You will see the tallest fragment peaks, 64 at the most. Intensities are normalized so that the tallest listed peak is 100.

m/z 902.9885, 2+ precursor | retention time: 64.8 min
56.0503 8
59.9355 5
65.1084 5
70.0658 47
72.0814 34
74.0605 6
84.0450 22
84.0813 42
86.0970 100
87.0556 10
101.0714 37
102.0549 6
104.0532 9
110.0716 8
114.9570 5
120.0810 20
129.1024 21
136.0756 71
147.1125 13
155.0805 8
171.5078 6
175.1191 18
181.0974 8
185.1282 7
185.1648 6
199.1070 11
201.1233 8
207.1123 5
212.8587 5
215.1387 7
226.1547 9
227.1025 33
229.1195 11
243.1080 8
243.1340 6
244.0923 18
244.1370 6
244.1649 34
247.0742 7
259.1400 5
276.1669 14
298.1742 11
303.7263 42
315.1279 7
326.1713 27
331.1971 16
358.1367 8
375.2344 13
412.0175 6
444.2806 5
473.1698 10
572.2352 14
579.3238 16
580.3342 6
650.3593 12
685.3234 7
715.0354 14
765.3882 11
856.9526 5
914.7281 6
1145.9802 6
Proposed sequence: KGLTADFIEAVSEISPK
Certainty: good
Precursor error: +0.3 ppm; Bond coverage: 4 of 16; Observed mass: 1803.962 Da; Residues the ladder does not order: K1-E13
Fragment assignments: imm. L/I 86.0970, imm. P 70.0658, imm. K-NH3 84.0813, y2 244.1649, imm. V 72.0814, imm. E-H2O 84.0450, y1-H2O 129.1024, imm. F 120.0810, y3 331.1971, y1 147.1125, int ISP 298.1742, y2-H2O 226.1547, imm. T 74.0605, imm. E 102.0549, y4 444.2806

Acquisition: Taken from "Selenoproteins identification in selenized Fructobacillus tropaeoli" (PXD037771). The sample was taken from Fructobacillus tropaeoli. Conditions of this sample: strain: CRL 2034; material: cell-free extract; medium: MRSf; time: 24 h growth; extract: size-exclusion chromatography selenium peak fraction, trypsin digest. The proteins were cleaved with trypsin. The instrument was Q Exactive HF, and the fragmentation method was HCD.